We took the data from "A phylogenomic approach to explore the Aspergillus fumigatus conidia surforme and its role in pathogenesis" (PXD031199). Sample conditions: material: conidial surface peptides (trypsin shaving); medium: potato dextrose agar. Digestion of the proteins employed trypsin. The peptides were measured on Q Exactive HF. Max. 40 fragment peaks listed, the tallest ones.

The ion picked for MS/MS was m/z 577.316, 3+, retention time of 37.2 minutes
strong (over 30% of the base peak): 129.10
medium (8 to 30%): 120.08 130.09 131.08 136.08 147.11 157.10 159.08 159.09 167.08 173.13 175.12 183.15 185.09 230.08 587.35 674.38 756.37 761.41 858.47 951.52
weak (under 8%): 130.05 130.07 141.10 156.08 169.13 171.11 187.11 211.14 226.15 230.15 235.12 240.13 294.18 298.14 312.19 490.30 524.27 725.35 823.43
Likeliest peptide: TKPLTETTPSSPTITR [90%]
Modifications: none | Elemental formula: C74H128N20O27 | Matched intensity: 22% | Bonds covered: 7 of 15
Peak labels: 175.12: y1 | 490.30: y4 | 587.35: y5 | 294.18: y5(2+) | 674.38: y6 | 761.41: y7 | 858.47: y8 | 230.15: b2 | 951.52: b9-H2O | 312.19: int PLT